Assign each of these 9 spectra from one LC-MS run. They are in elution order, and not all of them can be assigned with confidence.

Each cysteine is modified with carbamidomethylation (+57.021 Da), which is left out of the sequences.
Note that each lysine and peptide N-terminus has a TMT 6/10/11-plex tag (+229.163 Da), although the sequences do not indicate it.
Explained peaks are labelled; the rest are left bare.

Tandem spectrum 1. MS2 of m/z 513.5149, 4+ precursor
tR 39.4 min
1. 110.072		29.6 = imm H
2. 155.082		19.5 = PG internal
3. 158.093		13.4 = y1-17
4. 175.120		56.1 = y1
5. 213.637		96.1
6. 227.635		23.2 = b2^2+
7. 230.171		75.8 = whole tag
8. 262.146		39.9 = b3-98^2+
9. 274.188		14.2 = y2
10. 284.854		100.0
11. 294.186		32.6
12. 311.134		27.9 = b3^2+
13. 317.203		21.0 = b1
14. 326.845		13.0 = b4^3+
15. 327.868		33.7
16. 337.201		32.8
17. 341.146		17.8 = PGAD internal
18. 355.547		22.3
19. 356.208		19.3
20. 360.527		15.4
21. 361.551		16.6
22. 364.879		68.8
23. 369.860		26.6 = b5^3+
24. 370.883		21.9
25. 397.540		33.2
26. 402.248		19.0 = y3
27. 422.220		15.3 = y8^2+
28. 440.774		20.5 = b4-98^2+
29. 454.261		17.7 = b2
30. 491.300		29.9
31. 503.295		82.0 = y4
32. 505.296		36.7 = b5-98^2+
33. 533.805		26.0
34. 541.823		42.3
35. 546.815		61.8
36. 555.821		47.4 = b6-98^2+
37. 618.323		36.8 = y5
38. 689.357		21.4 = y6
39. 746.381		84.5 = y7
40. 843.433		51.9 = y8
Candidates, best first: {"SHS[Phospho]KETPGADTQVR": 0.95}

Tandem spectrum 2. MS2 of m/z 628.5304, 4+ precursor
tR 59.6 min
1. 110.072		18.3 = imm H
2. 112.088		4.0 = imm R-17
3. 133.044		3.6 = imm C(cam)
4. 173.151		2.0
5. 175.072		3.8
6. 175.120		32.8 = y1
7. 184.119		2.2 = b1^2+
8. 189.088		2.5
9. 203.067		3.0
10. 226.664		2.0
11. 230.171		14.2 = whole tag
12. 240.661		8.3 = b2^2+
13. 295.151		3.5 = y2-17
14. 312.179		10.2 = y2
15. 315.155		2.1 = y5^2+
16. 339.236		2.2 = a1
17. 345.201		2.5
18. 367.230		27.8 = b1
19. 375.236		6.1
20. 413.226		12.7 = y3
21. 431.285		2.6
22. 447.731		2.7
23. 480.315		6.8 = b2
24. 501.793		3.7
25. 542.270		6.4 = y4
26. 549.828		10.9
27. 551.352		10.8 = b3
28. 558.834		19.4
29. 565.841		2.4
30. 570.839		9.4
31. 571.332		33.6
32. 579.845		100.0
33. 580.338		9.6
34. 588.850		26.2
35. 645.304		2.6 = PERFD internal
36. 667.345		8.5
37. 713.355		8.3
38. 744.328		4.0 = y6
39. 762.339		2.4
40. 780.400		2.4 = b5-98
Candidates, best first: {"HLACS[Phospho]PERFDASSDSETHR": 0.55, "HLACSPERFDASS[Phospho]DSETHR": 0.25, "HLACSPERFDAS[Phospho]SDSETHR": 0.20}

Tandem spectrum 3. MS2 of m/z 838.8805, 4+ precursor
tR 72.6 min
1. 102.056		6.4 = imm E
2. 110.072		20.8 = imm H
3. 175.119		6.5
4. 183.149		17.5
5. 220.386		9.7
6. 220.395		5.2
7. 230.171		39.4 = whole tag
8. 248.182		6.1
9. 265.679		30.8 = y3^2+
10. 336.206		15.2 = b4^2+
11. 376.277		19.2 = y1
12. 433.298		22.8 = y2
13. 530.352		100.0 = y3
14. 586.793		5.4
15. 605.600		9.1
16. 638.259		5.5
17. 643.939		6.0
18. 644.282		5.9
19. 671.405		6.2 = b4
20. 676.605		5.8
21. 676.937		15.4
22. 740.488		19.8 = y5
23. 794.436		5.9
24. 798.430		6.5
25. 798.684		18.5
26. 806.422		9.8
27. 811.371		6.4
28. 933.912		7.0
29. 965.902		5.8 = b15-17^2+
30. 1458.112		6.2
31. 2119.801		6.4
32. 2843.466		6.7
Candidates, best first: {"GRLDSSEM[Oxidation]DHSENEDYTM[Oxidation]SS[Phospho]PLPGK": 0.30, "GRLDSSEM[Oxidation]DHSENEDYTM[Oxidation]S[Phospho]SPLPGK": 0.05, "GRLDSSEM[Oxidation]DHS[Phospho]ENEDYTM[Oxidation]SSPLPGK": 0.05}

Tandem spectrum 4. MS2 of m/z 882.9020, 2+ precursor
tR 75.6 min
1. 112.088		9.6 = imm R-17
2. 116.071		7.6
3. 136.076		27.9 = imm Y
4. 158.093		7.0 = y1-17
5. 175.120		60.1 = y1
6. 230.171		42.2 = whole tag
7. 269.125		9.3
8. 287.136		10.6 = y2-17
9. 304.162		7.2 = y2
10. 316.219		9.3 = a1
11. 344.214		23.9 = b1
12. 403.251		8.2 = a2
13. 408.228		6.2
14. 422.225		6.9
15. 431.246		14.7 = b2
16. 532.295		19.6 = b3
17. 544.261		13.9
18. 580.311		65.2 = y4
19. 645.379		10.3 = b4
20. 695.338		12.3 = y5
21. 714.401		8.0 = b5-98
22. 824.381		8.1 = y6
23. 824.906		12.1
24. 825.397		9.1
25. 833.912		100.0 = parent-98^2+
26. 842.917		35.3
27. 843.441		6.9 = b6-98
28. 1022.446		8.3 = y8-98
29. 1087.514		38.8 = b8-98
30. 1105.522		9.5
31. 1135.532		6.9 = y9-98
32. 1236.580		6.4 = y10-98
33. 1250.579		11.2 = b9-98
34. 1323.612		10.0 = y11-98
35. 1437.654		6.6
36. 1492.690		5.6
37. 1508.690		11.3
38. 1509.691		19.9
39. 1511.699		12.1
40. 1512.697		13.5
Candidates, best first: {"NSTLS[Phospho]EEDYIER": 0.99}

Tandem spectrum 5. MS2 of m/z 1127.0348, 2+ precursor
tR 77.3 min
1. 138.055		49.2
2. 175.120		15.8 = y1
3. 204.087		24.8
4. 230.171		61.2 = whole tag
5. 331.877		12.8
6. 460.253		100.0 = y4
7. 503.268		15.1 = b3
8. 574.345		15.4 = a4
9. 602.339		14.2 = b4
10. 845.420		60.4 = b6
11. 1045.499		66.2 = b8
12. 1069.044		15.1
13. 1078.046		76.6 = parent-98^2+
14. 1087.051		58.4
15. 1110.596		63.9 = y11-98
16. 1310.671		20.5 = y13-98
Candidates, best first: {"SEGVQDAEPQSLVGS[Phospho]PSTR": 0.80, "SEGVQDAEPQS[Phospho]LVGSPSTR": 0.05}

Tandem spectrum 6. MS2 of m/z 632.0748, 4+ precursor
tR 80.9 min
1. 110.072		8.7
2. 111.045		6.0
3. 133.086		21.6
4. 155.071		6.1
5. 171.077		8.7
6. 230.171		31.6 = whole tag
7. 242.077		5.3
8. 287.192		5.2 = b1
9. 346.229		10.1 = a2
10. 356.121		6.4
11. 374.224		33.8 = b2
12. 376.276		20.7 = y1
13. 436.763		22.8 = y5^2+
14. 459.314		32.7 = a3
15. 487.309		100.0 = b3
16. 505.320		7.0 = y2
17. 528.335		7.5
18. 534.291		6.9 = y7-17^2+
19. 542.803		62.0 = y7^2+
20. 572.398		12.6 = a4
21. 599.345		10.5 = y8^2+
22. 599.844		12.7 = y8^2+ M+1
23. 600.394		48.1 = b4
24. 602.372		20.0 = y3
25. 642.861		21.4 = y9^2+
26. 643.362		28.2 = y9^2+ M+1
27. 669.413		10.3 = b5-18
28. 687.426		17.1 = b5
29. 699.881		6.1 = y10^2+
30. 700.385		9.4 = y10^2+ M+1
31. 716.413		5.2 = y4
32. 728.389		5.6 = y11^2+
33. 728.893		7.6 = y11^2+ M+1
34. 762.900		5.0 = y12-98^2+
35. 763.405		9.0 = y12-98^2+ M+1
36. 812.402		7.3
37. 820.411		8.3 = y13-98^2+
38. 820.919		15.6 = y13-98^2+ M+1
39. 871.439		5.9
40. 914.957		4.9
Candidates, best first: {"GSLISTDS[Phospho]GNSLPDRNPEK": 0.95}

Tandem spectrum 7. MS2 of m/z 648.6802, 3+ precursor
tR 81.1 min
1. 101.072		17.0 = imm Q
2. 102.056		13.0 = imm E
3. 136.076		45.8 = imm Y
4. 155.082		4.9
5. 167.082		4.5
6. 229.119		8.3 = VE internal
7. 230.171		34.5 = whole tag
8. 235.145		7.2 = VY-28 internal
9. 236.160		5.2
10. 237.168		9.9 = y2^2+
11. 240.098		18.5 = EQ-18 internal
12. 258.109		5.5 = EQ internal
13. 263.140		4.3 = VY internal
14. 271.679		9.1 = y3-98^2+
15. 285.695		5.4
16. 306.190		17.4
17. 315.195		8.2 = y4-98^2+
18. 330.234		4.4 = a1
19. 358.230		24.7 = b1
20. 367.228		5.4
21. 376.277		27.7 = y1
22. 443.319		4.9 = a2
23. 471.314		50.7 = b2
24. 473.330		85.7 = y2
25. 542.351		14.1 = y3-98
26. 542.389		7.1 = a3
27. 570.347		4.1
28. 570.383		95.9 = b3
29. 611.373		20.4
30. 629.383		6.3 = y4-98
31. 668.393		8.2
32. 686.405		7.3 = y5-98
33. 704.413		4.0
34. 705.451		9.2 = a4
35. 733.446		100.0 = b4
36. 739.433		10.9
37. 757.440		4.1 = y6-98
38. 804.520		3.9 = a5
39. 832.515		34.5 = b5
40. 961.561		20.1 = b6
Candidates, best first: {"QLVYVEQAGSS[Phospho]PK": 0.98}

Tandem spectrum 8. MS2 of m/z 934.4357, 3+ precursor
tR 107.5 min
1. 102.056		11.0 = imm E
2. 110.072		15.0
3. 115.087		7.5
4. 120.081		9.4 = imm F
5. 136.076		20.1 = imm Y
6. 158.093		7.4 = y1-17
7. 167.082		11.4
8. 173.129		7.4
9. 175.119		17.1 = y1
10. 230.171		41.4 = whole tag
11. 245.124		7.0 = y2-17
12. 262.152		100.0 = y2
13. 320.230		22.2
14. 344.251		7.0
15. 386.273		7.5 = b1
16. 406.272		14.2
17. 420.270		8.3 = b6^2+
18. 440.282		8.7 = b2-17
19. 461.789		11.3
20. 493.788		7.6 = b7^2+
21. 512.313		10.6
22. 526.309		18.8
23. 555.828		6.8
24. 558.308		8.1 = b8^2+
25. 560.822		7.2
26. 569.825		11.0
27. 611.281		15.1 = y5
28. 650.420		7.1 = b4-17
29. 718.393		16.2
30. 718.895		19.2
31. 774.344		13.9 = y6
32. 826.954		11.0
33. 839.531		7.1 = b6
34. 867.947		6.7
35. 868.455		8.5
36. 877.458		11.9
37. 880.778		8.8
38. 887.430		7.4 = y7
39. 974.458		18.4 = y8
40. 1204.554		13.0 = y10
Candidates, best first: {"RAPLATM[Oxidation]ESLS[Phospho]DTESLYSFDSR": 0.65, "RAPLATM[Oxidation]ES[Phospho]LSDTESLYSFDSR": 0.35}

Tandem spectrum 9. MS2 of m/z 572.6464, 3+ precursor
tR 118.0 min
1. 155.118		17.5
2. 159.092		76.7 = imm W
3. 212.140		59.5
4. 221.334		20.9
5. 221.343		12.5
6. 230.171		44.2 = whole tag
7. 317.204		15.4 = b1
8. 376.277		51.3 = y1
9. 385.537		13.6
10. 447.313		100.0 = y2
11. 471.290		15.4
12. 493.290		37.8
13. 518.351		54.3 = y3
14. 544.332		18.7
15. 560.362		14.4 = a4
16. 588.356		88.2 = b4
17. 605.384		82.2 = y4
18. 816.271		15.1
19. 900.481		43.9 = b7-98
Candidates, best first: {"SLGTWGS[Phospho]LSAAK": 0.95}

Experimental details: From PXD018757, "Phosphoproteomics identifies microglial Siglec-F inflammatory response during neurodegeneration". Taxonomy: Mus musculus. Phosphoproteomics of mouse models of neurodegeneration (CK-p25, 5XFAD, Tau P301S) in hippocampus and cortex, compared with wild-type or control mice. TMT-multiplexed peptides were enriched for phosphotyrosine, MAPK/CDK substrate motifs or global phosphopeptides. The sample: method: TMT labelled, phosphopeptide enrichment, LC-MS/MS. Proteolysis: trypsin. Precursors were fragmented using HCD.